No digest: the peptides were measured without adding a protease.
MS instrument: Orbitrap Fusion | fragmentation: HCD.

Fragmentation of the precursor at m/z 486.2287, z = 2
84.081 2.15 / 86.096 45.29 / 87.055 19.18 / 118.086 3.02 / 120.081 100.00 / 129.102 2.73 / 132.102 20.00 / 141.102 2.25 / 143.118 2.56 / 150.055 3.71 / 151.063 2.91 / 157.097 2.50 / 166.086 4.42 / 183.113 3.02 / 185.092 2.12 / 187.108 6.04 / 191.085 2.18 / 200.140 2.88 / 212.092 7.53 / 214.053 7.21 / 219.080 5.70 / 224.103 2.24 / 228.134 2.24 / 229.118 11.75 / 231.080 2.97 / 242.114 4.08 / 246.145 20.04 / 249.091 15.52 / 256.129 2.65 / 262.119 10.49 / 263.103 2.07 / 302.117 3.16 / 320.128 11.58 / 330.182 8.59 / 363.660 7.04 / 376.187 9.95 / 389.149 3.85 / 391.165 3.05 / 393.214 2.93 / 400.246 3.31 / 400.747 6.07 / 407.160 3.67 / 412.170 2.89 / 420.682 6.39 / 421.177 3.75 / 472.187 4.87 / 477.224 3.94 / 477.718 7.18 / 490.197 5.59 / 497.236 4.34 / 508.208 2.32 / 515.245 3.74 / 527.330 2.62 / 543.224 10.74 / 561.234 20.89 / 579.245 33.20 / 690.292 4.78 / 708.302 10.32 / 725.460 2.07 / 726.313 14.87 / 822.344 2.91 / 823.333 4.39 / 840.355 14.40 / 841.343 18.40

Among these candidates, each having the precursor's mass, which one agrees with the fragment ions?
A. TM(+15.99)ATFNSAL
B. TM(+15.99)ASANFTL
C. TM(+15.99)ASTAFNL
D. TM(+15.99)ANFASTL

It's C: TM(+15.99)ASTAFNL.

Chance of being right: 0.99
Peak identities: immonium L/I 86.096; immonium N 87.055; immonium F 120.081; y1 132.102; b2-64 185.092; int. M(+15.99)A-28 191.085; int. M(+15.99)A 219.080; y2-18 228.134; y2-17 229.118; b2-18 231.080; y2 246.145; b2 249.091; b3-64 256.129; int. FN 262.119; b3-18 302.117; b3 320.128; y3-17 376.187; b4-18 389.149; y3 393.214; b4 407.160; parent-18^2 477.224; parent-17^2 477.718; b5-18 490.197; b5 508.208; b6-64 515.245; b6-18 561.234; b6 579.245; b7-18 708.302; b7 726.313; b8-18 822.344; b8-17 823.333; b8 840.355